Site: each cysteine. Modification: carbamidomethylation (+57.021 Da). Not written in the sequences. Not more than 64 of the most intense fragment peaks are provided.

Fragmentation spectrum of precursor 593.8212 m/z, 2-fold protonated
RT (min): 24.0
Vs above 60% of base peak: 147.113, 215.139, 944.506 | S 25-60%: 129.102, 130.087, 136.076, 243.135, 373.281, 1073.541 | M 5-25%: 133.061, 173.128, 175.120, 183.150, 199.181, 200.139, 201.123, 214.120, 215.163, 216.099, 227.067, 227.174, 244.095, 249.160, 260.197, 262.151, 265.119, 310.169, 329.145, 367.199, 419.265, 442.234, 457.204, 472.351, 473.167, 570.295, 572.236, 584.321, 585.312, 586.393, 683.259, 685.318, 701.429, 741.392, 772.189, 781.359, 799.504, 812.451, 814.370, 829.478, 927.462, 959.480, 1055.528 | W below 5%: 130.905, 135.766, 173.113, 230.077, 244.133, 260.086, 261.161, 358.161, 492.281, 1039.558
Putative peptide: LEDQDNVLIK, near certain, 99%
Formula: C51H87N13O19
Calculated monoisotopic mass: 1185.6241 Da
Backbone bonds with an ion: 8 of 9
Order taken from the database: Q4-D5
Ions assigned:
m/z 129.102: y1-18
m/z 130.087: y1-17
m/z 147.113: y1
m/z 199.181: internal LI-28
m/z 214.120: internal NV
m/z 215.139: a2
m/z 216.099: internal DQ-28
m/z 227.174: internal LI
m/z 230.077: internal DN
m/z 243.135: b2
m/z 244.095: internal DQ
m/z 260.197: y2
m/z 329.145: internal DNV
m/z 358.161: b3
m/z 373.281: y3
m/z 457.204: internal QDNV
m/z 472.351: y4
m/z 585.312: prec-17(2+)
m/z 586.393: y5
m/z 812.451: y7-17
m/z 829.478: y7
m/z 944.506: y8
m/z 1073.541: y9

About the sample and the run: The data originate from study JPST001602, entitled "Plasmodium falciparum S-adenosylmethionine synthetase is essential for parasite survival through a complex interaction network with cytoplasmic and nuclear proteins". Recorded for this sample: organism: Plasmodium falciparum; strain: NF54; extract: streptavidin pull-down of biotinylated proteins; method: nanoLC-MS/MS Orbitrap Exploris 480 DDA positive mode. Proteins were digested with trypsin. Fragmented using HCD.